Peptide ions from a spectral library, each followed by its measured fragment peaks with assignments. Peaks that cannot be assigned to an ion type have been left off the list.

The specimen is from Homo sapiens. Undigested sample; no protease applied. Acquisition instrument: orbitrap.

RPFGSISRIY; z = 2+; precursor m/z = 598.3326
112.087 6 immonium R-17
120.081 7 immonium F
136.076 7 immonium Y
182.081 4 y1
237.135 2 b2-17
295.165 1 y2
434.239 1 y3-17
507.796 2 b9^2+
528.257 1 b5-17
545.283 5 b5
589.326 6 p-18^2+
630.371 4 a6
658.366 5 b6
717.403 2 a7
728.374 2 b7-17
738.412 2 y6
745.398 7 b7
795.436 8 y7
873.505 4 a8
884.473 19 b8-17
901.499 22 b8
942.503 12 y8
1022.531 1 y9-17
1039.557 27 y9
1195.656 100 p
Confidence: 0.99

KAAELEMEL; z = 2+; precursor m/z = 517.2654
132.102 100 y1
183.113 10 b2-17
200.139 12 b2
243.134 40 y2-18
382.209 9 b4-18
400.220 8 b4
443.214 5 internal AELE
513.304 9 b5
642.345 36 b6
773.387 11 b7
Confidence: 0.99

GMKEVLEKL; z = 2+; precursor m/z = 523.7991
132.102 43 y1
161.074 52 a2
243.171 16 y2-17
260.197 100 y2
317.164 21 b3
324.192 14 internal EVL-18
339.203 15 internal KEV-18
342.202 15 internal EVL
357.214 13 internal KEV
371.229 31 y3-18
389.239 25 y3
428.196 53 b4-18
446.206 48 b4
502.326 18 y4
517.280 23 a5
527.265 13 b5-18
545.275 40 b5
601.392 19 y5
630.362 13 a6
658.358 17 b6
712.421 22 y6-18
730.435 29 y6
787.404 19 b7
858.531 45 y7
Confidence: 0.99

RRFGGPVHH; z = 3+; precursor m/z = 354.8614
110.071 100 immonium H
120.081 3 immonium F
156.077 45 y1
157.108 1 b2^2+
275.125 2 y2-18
287.664 6 b5^2+
293.135 1 y2
296.183 2 b2-17
443.251 1 b3-17
500.271 1 b4-17
557.295 10 b5-17
654.349 1 b6-17
671.374 22 b6
742.447 63 a7
753.414 6 b7-17
770.442 16 b7
879.505 16 a8
907.498 5 b8
Confidence: 0.99

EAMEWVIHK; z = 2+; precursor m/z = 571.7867
110.071 89 immonium H
129.102 32 y1-18
130.086 11 y1-17
147.113 25 y1
173.092 72 a2
183.076 23 b2-18
201.087 56 b2
266.162 52 y2-18
284.172 100 y2
314.117 23 b3-18
350.218 12 internal VIH
397.187 11 internal EWV-18
397.255 34 y3
415.197 14 internal EWV
447.169 18 internal MEW
496.324 19 y4
546.237 12 internal MEWV
682.403 36 y5
793.437 25 y6-18
811.443 39 y6
Confidence: 0.99

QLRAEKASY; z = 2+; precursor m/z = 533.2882
136.076 48 immonium Y
159.076 13 internal AS
182.081 72 y1
200.139 5 internal KA
214.155 10 a2
240.135 8 internal EK-18
242.150 6 b2
251.103 12 y2-18
258.145 6 internal EK
269.114 57 y2
381.224 22 b3-17
398.252 9 b3
452.261 17 b4-17
469.289 5 b4
570.336 18 a5
580.320 10 b5-18
581.304 40 b5-17
598.330 72 b5
708.416 48 b6-18
709.395 14 b6-17
726.426 77 b6
769.469 69 a7
779.453 100 b7-18
797.463 67 b7
824.425 7 y7
866.483 24 b8-18
884.496 35 b8
Confidence: 0.99